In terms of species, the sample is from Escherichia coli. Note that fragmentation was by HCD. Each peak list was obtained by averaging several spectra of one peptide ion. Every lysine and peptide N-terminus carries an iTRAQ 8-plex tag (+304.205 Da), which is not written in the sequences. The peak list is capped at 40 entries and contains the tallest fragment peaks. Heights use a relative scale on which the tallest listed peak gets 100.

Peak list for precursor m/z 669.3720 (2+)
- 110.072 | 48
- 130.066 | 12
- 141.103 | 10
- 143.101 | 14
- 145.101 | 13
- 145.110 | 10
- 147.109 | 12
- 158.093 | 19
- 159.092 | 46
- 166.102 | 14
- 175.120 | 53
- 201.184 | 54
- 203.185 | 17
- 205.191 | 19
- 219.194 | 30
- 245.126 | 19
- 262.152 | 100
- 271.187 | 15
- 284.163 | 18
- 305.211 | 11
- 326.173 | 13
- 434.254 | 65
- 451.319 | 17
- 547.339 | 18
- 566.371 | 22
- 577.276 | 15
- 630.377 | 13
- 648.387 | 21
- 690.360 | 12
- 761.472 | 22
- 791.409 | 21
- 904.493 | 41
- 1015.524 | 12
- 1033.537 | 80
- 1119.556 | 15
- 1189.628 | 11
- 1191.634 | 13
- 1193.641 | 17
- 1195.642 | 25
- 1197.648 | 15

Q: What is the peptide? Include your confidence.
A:
#1 ELTLWESR [0.99]

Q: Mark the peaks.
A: 158.093 y1-NH3 | 159.092 imm(W) | 175.120 y1 | 245.126 y2-NH3 | 262.152 y2 | 305.211 intact tag | 434.254 b1 | 547.339 b2 | 577.276 y4 | 630.377 b3-H2O | 648.387 b3 | 690.360 y5 | 761.472 b4 | 791.409 y6 | 904.493 y7